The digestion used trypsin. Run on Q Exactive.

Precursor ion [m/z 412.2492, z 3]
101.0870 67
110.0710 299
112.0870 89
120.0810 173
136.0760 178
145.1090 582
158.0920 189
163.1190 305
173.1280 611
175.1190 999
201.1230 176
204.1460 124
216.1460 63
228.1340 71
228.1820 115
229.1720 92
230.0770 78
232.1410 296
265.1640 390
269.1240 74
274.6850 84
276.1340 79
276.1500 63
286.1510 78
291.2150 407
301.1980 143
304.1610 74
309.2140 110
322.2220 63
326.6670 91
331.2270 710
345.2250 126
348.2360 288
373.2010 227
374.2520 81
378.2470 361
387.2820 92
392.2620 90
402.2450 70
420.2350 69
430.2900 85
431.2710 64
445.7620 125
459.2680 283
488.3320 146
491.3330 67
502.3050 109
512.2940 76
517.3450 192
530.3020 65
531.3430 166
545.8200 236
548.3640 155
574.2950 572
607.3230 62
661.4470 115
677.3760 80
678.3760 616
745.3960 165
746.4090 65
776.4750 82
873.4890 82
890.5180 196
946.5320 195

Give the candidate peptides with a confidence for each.
[iTRAQ4plex]-SLNDITK[iTRAQ4plex]R
How sure: 99%

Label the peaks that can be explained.
175.1190 [y1+], 548.3640 [y3+], 274.6850 [y3++], 661.4470 [y4+], 331.2270 [y4++], 776.4750 [y5+], 890.5180 [y6+], 445.7620 [y6++], 502.3050 [y7++], 232.1410 [b1+], 345.2250 [b2+], 459.2680 [b3+], 574.2950 [b4+], 158.0920 [y1-NH3+], 430.2900 [y2-NH3+], 322.2220 [y4-H2O++], 873.4890 [y6-NH3+], 204.1460 [a1+], 431.2710 [a3+], 112.0870 [Imm-R-NH3], 145.1090 [whole tag]

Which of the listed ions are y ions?
y1, y3, y4, y5, y6 and y7.

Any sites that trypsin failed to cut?
Number missed: 1, directly after K7.

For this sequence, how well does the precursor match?
The theoretical value, m/z 412.2501, yields a relative error of -2.2 ppm.